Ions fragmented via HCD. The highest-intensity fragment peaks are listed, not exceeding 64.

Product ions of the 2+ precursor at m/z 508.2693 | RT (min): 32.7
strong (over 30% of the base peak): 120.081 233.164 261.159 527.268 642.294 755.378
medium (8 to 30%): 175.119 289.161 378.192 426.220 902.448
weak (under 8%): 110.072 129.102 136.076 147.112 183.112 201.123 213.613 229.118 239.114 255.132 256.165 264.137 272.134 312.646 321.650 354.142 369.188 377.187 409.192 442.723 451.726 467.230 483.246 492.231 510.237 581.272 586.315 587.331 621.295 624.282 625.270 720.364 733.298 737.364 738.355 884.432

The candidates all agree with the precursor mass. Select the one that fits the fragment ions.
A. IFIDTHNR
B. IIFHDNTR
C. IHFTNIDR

Chosen: A (IFIDTHNR).

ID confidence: near certain
Fragment matches: 233.164 = a2; 527.268 = y4; 642.294 = y5; 755.378 = y6; 120.081 = imm(F); 261.159 = b2; 902.448 = y7; 426.220 = y3; 378.192 = y6^2; 175.119 = y1; 289.161 = y2; 264.137 = y4^2; 451.726 = y7^2; 625.270 = y5-NH3; 321.650 = y5^2; 510.237 = y4-NH3; 738.355 = y6-NH3; 272.134 = y2-NH3; 369.188 = y6-H2O^2; 624.282 = y5-H2O; 239.114 = TH internal; 737.364 = y6-H2O; 229.118 = ID internal; 201.123 = ID-CO internal; 312.646 = y5-H2O^2; 884.432 = y7-H2O; 409.192 = y3-NH3; 110.072 = imm(H); 442.723 = y7-H2O^2; 354.142 = DTH internal; 255.132 = y4-H2O^2